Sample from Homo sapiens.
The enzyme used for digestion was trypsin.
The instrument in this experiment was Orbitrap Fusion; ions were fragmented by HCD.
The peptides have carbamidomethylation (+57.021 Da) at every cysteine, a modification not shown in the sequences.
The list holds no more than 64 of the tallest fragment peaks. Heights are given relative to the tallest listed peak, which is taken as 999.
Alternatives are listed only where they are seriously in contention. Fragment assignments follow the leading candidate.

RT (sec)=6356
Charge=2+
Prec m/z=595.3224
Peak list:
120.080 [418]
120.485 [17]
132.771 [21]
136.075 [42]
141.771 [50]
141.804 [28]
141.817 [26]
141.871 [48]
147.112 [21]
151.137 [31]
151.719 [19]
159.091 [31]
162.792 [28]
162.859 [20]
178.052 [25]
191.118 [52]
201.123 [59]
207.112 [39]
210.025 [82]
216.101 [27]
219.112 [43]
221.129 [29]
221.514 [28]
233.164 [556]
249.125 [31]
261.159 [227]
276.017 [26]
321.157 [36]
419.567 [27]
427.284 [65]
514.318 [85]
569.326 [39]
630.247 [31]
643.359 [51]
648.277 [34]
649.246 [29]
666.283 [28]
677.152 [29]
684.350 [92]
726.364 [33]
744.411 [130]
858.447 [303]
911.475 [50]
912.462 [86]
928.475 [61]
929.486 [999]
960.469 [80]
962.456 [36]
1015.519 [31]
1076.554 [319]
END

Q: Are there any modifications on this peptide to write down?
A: Yes. Modification entry: a SILAC label on K10.

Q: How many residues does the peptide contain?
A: Length: 10 residues.

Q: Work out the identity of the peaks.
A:
y1 +K(+4.03)	151.137
y3 +YL	427.284
y4 +S	514.318
y5 +E	643.359
y6 +T	744.411
y7 +N	858.447
y8 +A	929.486
y9 +F	1076.554
b2 +IF	261.159
y8-H2O	911.475
y8-NH3	912.462
a2	233.164
int. FA-CO	191.118
int. FA	219.112
immonium F	120.080
immonium Y	136.075

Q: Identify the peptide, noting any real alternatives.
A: IFANTESYLK(+4.03) [99%]